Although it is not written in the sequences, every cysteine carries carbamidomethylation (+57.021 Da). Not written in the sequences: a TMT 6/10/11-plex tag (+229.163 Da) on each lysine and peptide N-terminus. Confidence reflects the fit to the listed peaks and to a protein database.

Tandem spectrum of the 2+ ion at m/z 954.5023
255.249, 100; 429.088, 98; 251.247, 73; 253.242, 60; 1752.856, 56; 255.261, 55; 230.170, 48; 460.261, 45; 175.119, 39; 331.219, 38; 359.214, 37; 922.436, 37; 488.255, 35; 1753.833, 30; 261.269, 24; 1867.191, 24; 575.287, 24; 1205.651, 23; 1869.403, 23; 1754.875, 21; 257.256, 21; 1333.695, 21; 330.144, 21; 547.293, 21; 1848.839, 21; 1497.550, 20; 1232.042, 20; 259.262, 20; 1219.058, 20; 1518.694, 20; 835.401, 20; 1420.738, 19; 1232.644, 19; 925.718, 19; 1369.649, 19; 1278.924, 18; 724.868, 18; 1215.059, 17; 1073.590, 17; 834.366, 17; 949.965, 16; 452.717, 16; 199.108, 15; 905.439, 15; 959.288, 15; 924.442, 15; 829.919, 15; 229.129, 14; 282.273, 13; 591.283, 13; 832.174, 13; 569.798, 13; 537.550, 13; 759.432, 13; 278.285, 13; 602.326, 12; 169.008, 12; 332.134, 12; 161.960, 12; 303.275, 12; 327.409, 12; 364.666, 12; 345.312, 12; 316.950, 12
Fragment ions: 175.119 [y1 +R]; 602.326 [y6]; 1073.590 [y11]; 1333.695 [y13 +PY]; 1420.738 [y14 +S]; 359.214 [b1 +E]; 488.255 [b2 +E]; 575.287 [b3 +S]; 835.401 [b5 +PY]; 922.436 [b6 +S]; 229.129 [y2-NH3]; 331.219 [a1]; 460.261 [a2]; 547.293 [a3]; 230.170 [intact tag]
Top hit: EESPYSIAVTPTSAAR
Probability: 0.90
Chemical formula: C80[13C]4H135N20[15N]O29; Share of listed intensity explained: 27%; Bonds covered: 7 of 15; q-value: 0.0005; Order not shown by the fragments: P4-Y5, I7-T10, P11-A15

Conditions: Sample origin: Cyprinodon variegatus. Sample conditions: run type: fraction series; material: liver; sex: male; TMT mix: 5 ethinyl estradiol 100 ng/L pools and 5 solvent control (DMSO) pools; time: 7 days exposure. The sample was digested using trypsin. The peptides were measured on LTQ Orbitrap Elite.